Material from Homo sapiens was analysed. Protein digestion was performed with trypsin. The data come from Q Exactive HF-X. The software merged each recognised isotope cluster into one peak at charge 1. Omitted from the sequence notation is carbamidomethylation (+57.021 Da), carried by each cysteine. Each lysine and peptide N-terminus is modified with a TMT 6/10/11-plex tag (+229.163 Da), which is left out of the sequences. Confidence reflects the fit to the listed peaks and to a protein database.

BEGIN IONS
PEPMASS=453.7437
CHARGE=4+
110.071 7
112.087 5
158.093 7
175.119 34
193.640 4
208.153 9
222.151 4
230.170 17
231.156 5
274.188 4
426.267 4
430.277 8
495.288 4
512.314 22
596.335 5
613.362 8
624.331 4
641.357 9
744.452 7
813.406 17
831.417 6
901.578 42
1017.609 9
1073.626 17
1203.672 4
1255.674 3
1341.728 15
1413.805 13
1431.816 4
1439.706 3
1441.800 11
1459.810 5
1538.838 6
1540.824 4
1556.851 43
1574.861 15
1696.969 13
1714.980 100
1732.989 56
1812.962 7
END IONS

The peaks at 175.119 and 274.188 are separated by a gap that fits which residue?
Taking the difference yields 99.069, in agreement with valine (V), residue mass 99.068.

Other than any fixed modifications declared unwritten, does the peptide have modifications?
Yes, the peptide carries phosphorylation on S3.

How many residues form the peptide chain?
13 residues long.

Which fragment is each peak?
R-NH3 immonium (112.087); y1-NH3 (158.093); y1 (175.119); b1++ (193.640); b2++ (222.151); cleaved tag (230.170); y2 (274.188); b2-NH3 (426.267); y4 (430.277); b3-H3PO4 (512.314); b4-H3PO4 (641.357); b6-H3PO4 (813.406); y7 (901.578); y9 (1073.626); b10-H3PO4 (1341.728); b10 (1439.706)

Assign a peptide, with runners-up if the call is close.
RGS(+79.97)EGDGGKGVVR
Est. probability: 0.99
Alternatives: none in contention